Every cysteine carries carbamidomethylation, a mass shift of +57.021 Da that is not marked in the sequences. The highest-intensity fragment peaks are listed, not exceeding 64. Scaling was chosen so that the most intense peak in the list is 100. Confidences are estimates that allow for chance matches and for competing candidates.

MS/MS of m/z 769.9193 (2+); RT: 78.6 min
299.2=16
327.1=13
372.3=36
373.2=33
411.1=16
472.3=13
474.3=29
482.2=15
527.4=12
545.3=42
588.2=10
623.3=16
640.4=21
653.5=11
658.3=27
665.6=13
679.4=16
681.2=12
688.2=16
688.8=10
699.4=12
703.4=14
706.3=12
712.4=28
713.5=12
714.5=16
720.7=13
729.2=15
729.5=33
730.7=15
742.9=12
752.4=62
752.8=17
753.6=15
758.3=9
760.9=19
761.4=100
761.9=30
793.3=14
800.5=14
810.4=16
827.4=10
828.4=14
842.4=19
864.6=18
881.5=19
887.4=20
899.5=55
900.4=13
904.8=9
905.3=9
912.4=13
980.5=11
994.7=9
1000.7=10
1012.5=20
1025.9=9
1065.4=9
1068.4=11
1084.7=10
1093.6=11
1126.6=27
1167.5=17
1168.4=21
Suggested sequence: AGANVNLGIALANQGR - 0.99
Mods: none; Formula: C64H111N23O21; Calculated monoisotopic mass: 1537.8325 Da; Precursor error: -5.5 ppm; Matched intensity: 39%; Bonds covered: 8 of 15; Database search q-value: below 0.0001; Source protein: Alpha-1,6-mannosyl-glycoprotein 6-beta-N-acetylglucosaminyltransferase (AB1Y20_018013, A0AB34JMU1); Residues: 450-465
Matched peaks: 474.3: y4 | 545.3: y5 | 623.3: b7-NH3 | 640.4: b7 | 658.3: y6 | 679.4: b8-H2O | 729.5: y7 | 730.7: y7 M+1 | 761.4: prec-H2O++ | 810.4: b9 | 842.4: y8 | 881.5: b10 | 899.5: y9 | 900.4: y9 M+1 | 994.7: b11 | 1012.5: y10 | 1126.6: y11

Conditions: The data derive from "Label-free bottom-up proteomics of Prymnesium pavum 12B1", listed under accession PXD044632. Species sampled: Prymnesium parvum. Conditions of this sample: strain: 12B1; material: lyophilized cell pellet; extract: tryptic peptides (urea/SDS lysate). Digested with trypsin. The fragmentation method was CID, and the measurements were made on Orbitrap Fusion. The fragment scans are low resolution (about ±0.5 m/z).